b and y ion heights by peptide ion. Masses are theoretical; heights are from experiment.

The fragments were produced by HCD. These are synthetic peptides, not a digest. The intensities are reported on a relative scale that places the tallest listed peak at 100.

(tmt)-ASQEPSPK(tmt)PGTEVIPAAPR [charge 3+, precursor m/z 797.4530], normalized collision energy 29
<peaks>
- 175.119 | 9 (y1)
- 256.153 | 2 (y5 2+)
- 272.172 | 11 (y2)
- 301.207 | 20 (b1)
- 343.209 | 4 (y3)
- 388.239 | 12 (b2)
- 414.246 | 1 (y4)
- 511.299 | 37 (y5)
- 516.298 | 19 (b3)
- 554.311 | 2 (y11 2+)
- 624.383 | 8 (y6)
- 642.372 | 98 (b8 2+)
- 645.341 | 72 (b4)
- 690.898 | 2 (b9 2+)
- 719.409 | 5 (b10 2+)
- 723.451 | 15 (y7)
- 732.940 | 2 (y12 2+)
- 742.393 | 5 (b5)
- 769.933 | 5 (b11 2+)
- 781.467 | 44 (y13 2+)
- 824.983 | 5 (y14 2+)
- 829.425 | 24 (b6)
- 834.454 | 27 (b12 2+)
- 852.494 | 7 (y8)
- 873.509 | 67 (y15 2+)
- 883.988 | 31 (b13 2+)
- 938.031 | 7 (y16 2+)
- 940.530 | 37 (b14 2+)
- 953.541 | 5 (y9)
- 989.057 | 2 (b15 2+)
- 1002.060 | 4 (y17 2+)
- 1010.563 | 9 (y10)
- 1024.575 | 9 (b16 2+)
- 1045.576 | 18 (y18 2+)
- 1060.094 | 9 (b17 2+)
- 1107.616 | 100 (y11)
- 1108.620 | 63 (b18 2+)
- 1283.736 | 4 (b8)
- 1464.874 | 3 (y12)
- 1561.926 | 5 (y13)
- 1648.958 | 2 (y14)
- 1746.011 | 3 (y15)
</peaks>

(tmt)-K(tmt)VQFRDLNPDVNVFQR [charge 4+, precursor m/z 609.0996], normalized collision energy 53
<peaks>
- 175.119 | 100 (y1)
- 225.627 | 1 (y3 2+)
- 294.218 | 23 (b1 2+)
- 303.178 | 20 (y2)
- 343.752 | 23 (b2 2+)
- 373.246 | 7 (b5 3+)
- 407.781 | 45 (b3 2+)
- 411.589 | 19 (b6 3+)
- 450.246 | 29 (y3)
- 481.315 | 12 (b4 2+)
- 487.298 | 13 (b8 3+)
- 519.649 | 3 (b9 3+)
- 549.314 | 15 (y4)
- 557.991 | 11 (b10 3+)
- 587.428 | 15 (b1)
- 616.879 | 13 (b6 2+)
- 663.357 | 14 (y5)
- 673.421 | 2 (b7 2+)
- 686.497 | 5 (b2)
- 730.443 | 10 (b8 2+)
- 762.426 | 19 (y6)
- 814.555 | 5 (b3)
- 836.483 | 9 (b10 2+)
- 874.447 | 2 (y14 2+)
- 877.453 | 5 (y7)
- 974.505 | 4 (y8)
</peaks>

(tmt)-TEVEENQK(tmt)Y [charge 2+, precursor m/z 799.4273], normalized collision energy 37
<peaks>
- 331.218 | 33 (b1)
- 460.260 | 100 (b2)
- 539.339 | 39 (y2)
- 559.329 | 43 (b3)
- 667.398 | 21 (y3)
- 688.371 | 57 (b4)
- 708.890 | 17 (b8 2+)
- 781.441 | 31 (y4)
- 817.414 | 44 (b5)
- 910.483 | 24 (y5)
- 931.457 | 33 (b6)
- 1039.526 | 25 (y6)
- 1059.516 | 26 (b7)
- 1138.594 | 16 (y7)
- 1267.637 | 12 (y8)
</peaks>

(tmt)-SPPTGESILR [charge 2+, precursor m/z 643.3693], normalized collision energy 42
<peaks>
- 175.119 | 100 (y1)
- 288.203 | 15 (y2)
- 317.202 | 87 (b1)
- 401.287 | 5 (y3)
- 414.255 | 3 (b2)
- 436.745 | 10 (y8 2+)
- 485.272 | 12 (y9 2+)
- 488.319 | 26 (y4)
- 612.355 | 8 (b4)
- 617.362 | 2 (y5)
- 669.377 | 7 (b5)
- 674.383 | 8 (y6)
- 775.431 | 10 (y7)
- 798.419 | 9 (b6)
- 872.484 | 18 (y8)
- 885.452 | 14 (b7)
- 969.536 | 35 (y9)
- 998.536 | 3 (b8)
</peaks>

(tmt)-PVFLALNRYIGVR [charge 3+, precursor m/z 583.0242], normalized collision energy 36
<peaks>
- 175.119 | 100 (y1)
- 331.209 | 19 (y3)
- 426.291 | 20 (b2)
- 444.293 | 13 (y4)
- 570.858 | 17 (b8 2+)
- 573.360 | 50 (b3)
- 607.356 | 27 (y5)
- 652.390 | 14 (b9 2+)
- 661.391 | 17 (y11 2+)
- 686.444 | 34 (b4)
- 708.932 | 10 (b10 2+)
- 710.925 | 13 (y12 2+)
- 737.443 | 43 (b11 2+)
- 757.481 | 42 (b5)
- 786.977 | 34 (b12 2+)
- 870.565 | 10 (b6)
</peaks>

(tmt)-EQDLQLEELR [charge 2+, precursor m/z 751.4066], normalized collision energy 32
<peaks>
- 175.119 | 49 (y1)
- 288.203 | 84 (y2)
- 359.213 | 33 (b1)
- 417.246 | 24 (y3)
- 487.271 | 13 (b2)
- 546.288 | 4 (y4)
- 602.298 | 100 (b3)
- 659.372 | 9 (y5)
- 715.382 | 29 (b4)
- 787.431 | 9 (y6)
- 843.441 | 58 (b5)
- 900.515 | 71 (y7)
- 956.525 | 24 (b6)
- 1015.542 | 11 (y8)
- 1085.568 | 31 (b7)
- 1143.600 | 20 (y9)
- 1214.610 | 42 (b8)
- 1327.694 | 13 (b9)
</peaks>

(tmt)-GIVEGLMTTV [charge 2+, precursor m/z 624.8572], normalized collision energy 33
<peaks>
- 118.086 | 2 (y1)
- 219.134 | 30 (y2)
- 320.182 | 6 (y3)
- 400.276 | 5 (b2)
- 499.344 | 11 (b3)
- 628.387 | 13 (b4)
- 685.408 | 56 (b5)
- 798.492 | 100 (b6)
- 929.533 | 44 (b7)
- 1030.580 | 13 (b8)
</peaks>

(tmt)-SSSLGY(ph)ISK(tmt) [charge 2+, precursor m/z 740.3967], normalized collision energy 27
<peaks>
- 317.202 | 60 (b1)
- 376.276 | 64 (y1)
- 404.234 | 48 (b2)
- 463.308 | 63 (y2)
- 491.266 | 48 (b3)
- 576.392 | 21 (y3)
- 604.350 | 100 (b4)
- 819.422 | 22 (y4)
- 876.443 | 95 (y5)
- 904.401 | 28 (b6)
- 989.527 | 43 (y6)
- 1017.486 | 31 (b7)
- 1076.559 | 37 (y7)
- 1163.591 | 37 (y8)
</peaks>

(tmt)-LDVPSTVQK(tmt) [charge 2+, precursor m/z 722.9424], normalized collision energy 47
<peaks>
- 343.254 | 16 (b1)
- 376.276 | 15 (y1)
- 458.281 | 100 (b2)
- 504.334 | 10 (y2)
- 557.350 | 10 (b3)
- 603.403 | 4 (y3)
- 654.402 | 1 (b4)
- 704.450 | 2 (y4)
- 741.434 | 2 (b5)
- 791.482 | 1 (y5)
- 842.482 | 1 (b6)
- 888.535 | 5 (y6)
</peaks>

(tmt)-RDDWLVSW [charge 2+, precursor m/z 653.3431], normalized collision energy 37
<peaks>
- 205.097 | 54 (y1)
- 292.129 | 59 (y2)
- 386.271 | 9 (b1)
- 391.198 | 3 (y3)
- 401.706 | 67 (b4 2+)
- 458.248 | 100 (b5 2+)
- 501.298 | 10 (b2)
- 507.782 | 43 (b6 2+)
- 551.298 | 19 (b7 2+)
- 616.325 | 64 (b3)
- 802.405 | 43 (b4)
- 915.489 | 74 (b5)
- 1014.557 | 24 (b6)
- 1101.589 | 7 (b7)
</peaks>

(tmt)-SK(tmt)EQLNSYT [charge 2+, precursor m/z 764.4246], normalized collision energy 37
<peaks>
- 120.066 | 2 (y1)
- 283.129 | 8 (y2)
- 317.202 | 4 (b1)
- 466.284 | 52 (b4 2+)
- 522.826 | 34 (b5 2+)
- 579.848 | 100 (b6 2+)
- 623.364 | 74 (b7 2+)
- 674.460 | 2 (b2)
- 704.895 | 16 (b8 2+)
- 803.503 | 4 (b3)
- 931.561 | 6 (b4)
- 1044.645 | 3 (b5)
- 1158.688 | 3 (b6)
- 1245.720 | 1 (b7)
</peaks>

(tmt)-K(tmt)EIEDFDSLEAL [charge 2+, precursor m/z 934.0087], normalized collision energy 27
<peaks>
- 132.102 | 2 (y1)
- 203.139 | 2 (y2)
- 332.182 | 2 (y3)
- 587.428 | 1 (b1)
- 610.850 | 3 (b6 2+)
- 668.363 | 32 (b7 2+)
- 711.879 | 23 (b8 2+)
- 716.471 | 1 (b2)
- 768.422 | 29 (b9 2+)
- 829.555 | 1 (b3)
- 832.943 | 100 (b10 2+)
- 868.461 | 64 (b11 2+)
- 958.597 | 1 (b4)
- 1073.624 | 2 (b5)
- 1335.720 | 2 (b7)
- 1422.752 | 2 (b8)
- 1535.836 | 1 (b9)
</peaks>

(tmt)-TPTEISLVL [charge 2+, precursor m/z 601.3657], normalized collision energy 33
<peaks>
- 132.102 | 7 (y1)
- 231.170 | 37 (y2)
- 331.218 | 11 (b1)
- 529.318 | 16 (b3)
- 658.361 | 95 (b4)
- 771.445 | 26 (b5)
- 858.477 | 100 (b6)
- 971.561 | 78 (b7)
- 1070.630 | 4 (b8)
</peaks>